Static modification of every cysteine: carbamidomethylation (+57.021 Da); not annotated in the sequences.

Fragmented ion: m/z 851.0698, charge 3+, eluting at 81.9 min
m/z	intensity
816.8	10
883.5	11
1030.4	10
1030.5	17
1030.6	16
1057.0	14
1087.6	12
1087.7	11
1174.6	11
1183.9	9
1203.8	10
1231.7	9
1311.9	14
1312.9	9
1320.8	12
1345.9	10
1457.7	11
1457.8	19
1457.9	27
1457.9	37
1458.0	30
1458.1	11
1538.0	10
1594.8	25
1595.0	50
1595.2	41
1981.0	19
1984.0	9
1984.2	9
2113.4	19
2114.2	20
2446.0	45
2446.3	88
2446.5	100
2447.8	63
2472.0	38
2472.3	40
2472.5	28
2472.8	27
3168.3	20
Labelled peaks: y(7) 883.5, y(8) +F 1030.5, y(9) +G 1087.6, y(10) +S 1174.6, y(11) +G 1231.7, b(13) 1320.8, b(20) 1984.0, b(21)++ +E 1057.0
Putative IDs:
  NNHEVLVESGAGLGSGFSDLEYEK (good, 90%)
Theoretical neutral mass: 2550.1874 Da; Bond coverage: 7 of 23; Protein: Alanine dehydrogenase (ald, A0AAE2JTL9); Residues: 29-52; Order not fixed by the main ion series: N1-L13, S18-L20, Y22-K24

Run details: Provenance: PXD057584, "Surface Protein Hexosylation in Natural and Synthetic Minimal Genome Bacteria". The study covers Mycoplasmoides genitalium G37 and Mycoplasma mycoides subsp. capri str. GM12. Sample conditions: strain: JCVI-Syn3A; material: membrane-enriched cell fraction; genotype: synthetic minimal genome; medium: SP4 medium with 3 mg/mL maltose; time: stationary phase; extract: trypsin/Lys-C digest, C18 cleanup. Digestion was done with trypsin. The mass spectrometer was LTQ Orbitrap Velos Pro. Fragment tolerance: 0.5 m/z.